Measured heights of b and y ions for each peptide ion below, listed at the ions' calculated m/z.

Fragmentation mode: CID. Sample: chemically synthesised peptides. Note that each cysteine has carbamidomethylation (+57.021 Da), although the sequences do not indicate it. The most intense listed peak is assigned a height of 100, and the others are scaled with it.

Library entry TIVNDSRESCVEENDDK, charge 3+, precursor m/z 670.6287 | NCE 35
[215.139,5] <b2>;
[246.108,1] <y4 2+>;
[262.140,2] <y2>;
[314.207,2] <b3>;
[375.151,1] <y6 2+>;
[377.167,1] <y3>;
[424.685,1] <y7 2+>;
[428.250,13] <b4>;
[458.230,1] <b8 2+>;
[491.210,7] <y4>;
[501.746,1] <b9 2+>;
[504.701,2] <y8 2+>;
[543.277,4] <b5>;
[548.217,1] <y9 2+>;
[581.761,3] <b10 2+>;
[612.738,2] <y10 2+>;
[620.252,4] <y5>;
[630.309,2] <b6>;
[631.296,6] <b11 2+>;
[690.788,1] <y11 2+>;
[695.817,2] <b12 2+>;
[734.304,5] <y12 2+>;
[749.295,10] <y6>;
[760.338,1] <b13 2+>;
[786.410,1] <b7>;
[791.818,2] <y13 2+>;
[817.360,1] <b14 2+>;
[848.363,15] <y7>;
[848.839,15] <y14 2+>;
[874.873,2] <b15 2+>;
[898.374,100] <y15 2+>;
[915.453,2] <b8>;
[932.387,3] <b16 2+>;
[1002.485,1] <b9>;
[1008.394,2] <y8>;
[1095.426,1] <y9>;
[1162.516,1] <b10>;
[1224.469,1] <y10>;
[1261.584,1] <b11>;
[1582.629,1] <y13>

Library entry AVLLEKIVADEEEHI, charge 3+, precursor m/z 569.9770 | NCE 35
[171.113,3] <b2>;
[264.127,1] <y4 2+>;
[269.161,1] <y2>;
[284.197,5] <b3>;
[328.648,1] <y5 2+>;
[384.255,2] <b7 2+>;
[386.161,2] <y6 2+>;
[397.281,2] <b4>;
[398.203,2] <y3>;
[421.680,4] <y7 2+>;
[433.789,5] <b8 2+>;
[469.308,3] <b9 2+>;
[471.214,7] <y8 2+>;
[526.324,5] <b5>;
[527.246,6] <y4>;
[591.804,3] <y10 2+>;
[654.419,1] <b6>;
[655.864,1] <b12 2+>;
[656.289,21] <y5>;
[656.325,21] <y11 2+>;
[712.867,32] <y12 2+>;
[720.385,1] <b13 2+>;
[767.503,8] <b7>;
[769.409,100] <y13 2+>;
[771.316,8] <y6>;
[788.914,3] <b14 2+>;
[818.943,1] <y14 2+>;
[842.353,8] <y7>;
[866.571,3] <b8>;
[937.608,1] <b9>;
[941.421,1] <y8>;
[1052.635,1] <b10>;
[1054.505,1] <y9>;
[1310.720,1] <b12>

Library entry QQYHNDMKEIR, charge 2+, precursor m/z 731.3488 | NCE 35
[257.124,6] <b2>;
[288.203,100] <y2>;
[417.246,27] <y3>;
[420.188,4] <b3>;
[459.182,1] <b7 2+>;
[521.759,33] <y8 2+>;
[545.341,19] <y4>;
[557.247,7] <b4>;
[587.751,2] <b9 2+>;
[603.290,52] <y9 2+>;
[667.320,12] <y10 2+>;
[671.290,8] <b5>;
[676.381,91] <y5>;
[786.317,22] <b6>;
[791.408,25] <y6>;
[905.451,51] <y7>;
[917.357,8] <b7>;
[1042.510,35] <y8>;
[1045.452,9] <b8>;
[1174.495,21] <b9>;
[1205.573,33] <y9>;
[1287.579,15] <b10>